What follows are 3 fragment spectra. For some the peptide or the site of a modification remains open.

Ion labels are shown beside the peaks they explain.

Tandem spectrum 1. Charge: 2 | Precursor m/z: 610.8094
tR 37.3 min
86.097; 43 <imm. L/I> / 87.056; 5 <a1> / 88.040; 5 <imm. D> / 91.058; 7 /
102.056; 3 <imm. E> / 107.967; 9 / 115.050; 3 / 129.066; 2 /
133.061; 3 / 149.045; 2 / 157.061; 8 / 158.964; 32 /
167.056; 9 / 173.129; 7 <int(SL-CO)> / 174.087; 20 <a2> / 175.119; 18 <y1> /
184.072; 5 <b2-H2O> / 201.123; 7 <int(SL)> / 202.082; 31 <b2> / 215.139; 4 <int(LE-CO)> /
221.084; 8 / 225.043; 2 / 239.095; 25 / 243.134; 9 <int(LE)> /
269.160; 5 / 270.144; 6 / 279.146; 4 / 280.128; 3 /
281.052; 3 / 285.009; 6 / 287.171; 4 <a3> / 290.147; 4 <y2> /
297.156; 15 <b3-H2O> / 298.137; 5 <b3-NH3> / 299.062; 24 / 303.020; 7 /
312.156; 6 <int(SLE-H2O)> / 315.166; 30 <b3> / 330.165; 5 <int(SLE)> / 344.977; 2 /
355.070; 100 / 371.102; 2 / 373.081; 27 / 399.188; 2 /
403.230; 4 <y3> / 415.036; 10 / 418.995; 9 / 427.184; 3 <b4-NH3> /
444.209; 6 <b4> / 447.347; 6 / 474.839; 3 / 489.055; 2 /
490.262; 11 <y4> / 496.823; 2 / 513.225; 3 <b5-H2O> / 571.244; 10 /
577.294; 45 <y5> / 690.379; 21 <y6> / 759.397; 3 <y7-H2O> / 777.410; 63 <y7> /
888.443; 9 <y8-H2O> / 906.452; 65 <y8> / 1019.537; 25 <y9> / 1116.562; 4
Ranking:
1. NSLESISSIDR [0.99]
Species: Homo sapiens

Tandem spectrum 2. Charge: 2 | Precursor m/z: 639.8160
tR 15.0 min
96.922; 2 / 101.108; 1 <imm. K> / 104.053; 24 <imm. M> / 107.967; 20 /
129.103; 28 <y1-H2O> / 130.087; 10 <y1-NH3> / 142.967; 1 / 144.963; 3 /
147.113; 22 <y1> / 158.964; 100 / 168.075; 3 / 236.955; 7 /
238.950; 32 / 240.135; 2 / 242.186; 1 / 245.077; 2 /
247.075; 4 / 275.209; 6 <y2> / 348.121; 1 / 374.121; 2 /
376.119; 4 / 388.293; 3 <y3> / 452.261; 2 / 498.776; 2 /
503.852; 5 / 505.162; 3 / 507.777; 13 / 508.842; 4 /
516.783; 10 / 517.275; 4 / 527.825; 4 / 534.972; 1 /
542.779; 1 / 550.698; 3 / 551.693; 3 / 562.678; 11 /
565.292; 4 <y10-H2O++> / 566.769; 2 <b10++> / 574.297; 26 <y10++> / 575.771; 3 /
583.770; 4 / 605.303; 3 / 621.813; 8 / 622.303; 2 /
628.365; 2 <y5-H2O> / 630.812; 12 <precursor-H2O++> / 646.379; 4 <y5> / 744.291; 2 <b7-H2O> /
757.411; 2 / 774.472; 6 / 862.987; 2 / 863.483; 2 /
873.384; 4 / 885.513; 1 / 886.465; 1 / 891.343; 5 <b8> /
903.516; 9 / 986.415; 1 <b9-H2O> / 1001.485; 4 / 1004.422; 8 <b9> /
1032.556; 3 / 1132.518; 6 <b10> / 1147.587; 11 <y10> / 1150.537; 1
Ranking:
1. MPAMMAEELKK [0.65]

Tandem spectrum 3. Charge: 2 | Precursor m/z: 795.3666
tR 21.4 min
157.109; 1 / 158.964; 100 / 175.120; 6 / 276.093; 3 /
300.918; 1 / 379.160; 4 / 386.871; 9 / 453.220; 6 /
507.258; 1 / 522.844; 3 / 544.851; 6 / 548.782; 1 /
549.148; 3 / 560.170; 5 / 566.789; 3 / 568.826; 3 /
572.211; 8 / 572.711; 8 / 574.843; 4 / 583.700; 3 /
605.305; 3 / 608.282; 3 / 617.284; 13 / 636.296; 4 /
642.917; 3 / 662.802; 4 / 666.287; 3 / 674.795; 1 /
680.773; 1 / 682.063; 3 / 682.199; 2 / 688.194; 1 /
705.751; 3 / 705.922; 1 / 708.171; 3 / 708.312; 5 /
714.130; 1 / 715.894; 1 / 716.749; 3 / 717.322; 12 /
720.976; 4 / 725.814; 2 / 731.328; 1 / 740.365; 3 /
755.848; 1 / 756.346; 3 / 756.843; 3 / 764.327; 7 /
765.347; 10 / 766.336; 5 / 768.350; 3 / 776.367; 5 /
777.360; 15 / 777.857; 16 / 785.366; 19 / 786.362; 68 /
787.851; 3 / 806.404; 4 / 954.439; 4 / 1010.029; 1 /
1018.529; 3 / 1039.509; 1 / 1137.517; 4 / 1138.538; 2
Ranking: unknown

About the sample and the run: The biological material was derived from Homo sapiens. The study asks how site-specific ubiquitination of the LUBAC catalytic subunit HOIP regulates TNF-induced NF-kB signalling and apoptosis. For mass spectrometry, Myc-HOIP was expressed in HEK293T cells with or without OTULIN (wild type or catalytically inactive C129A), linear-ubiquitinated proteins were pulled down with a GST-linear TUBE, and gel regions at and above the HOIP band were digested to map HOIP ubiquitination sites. Experimental condition: strain: HEK293T; material: cells; extract: GST-linear TUBE pulldown, in-gel tryptic digest. For digestion, trypsin was used. MS instrument: Q Exactive | fragmentation: HCD.